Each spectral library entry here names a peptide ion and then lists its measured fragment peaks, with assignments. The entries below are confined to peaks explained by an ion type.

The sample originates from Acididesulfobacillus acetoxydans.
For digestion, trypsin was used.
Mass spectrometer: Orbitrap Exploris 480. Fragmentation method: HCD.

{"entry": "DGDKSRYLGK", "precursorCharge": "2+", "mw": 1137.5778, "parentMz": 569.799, "mass": [512.286, 561.291, 129.103, 560.794, 426.260, 723.419, 204.136, 935.463, 147.114, 992.485, 483.774, 130.087, 503.777, 468.234, 503.284, 636.387, 907.466, 173.057, 659.318, 186.125, 705.413, 496.746, 317.221, 822.383, 417.750, 706.398, 480.283, 966.540, 794.380, 417.253, 288.085, 145.062, 187.108, 244.131, 411.692, 459.230], "RelativeIntensity": [10000, 5490, 5019, 4237, 4071, 3926, 3525, 2079, 1595, 1580, 1236, 1167, 1090, 1024, 970, 816, 802, 762, 705, 633, 618, 583, 581, 559, 534, 505, 488, 414, 395, 346, 336, 310, 251, 229, 227, 200], "assignment": ["y9++", "precursor-NH3++", "y1-H2O", "precursor-H2O++", "y7++", "y6", "y2", "b8", "y1", "b9", "y8++", "y1-NH3", "y9-NH3++", "b8++", "y9-H2O++", "y5", "a8", "b2", "b6", "y2-H2O", "y6-H2O", "b9++", "y3", "b7", "y7-NH3++", "y6-NH3", "y4", "y8", "a7", "y7-H2O++", "b3", "a2", "y2-NH3", "int(DK)", "b7++", "b8-H2O++"]}
Probability correct: 0.99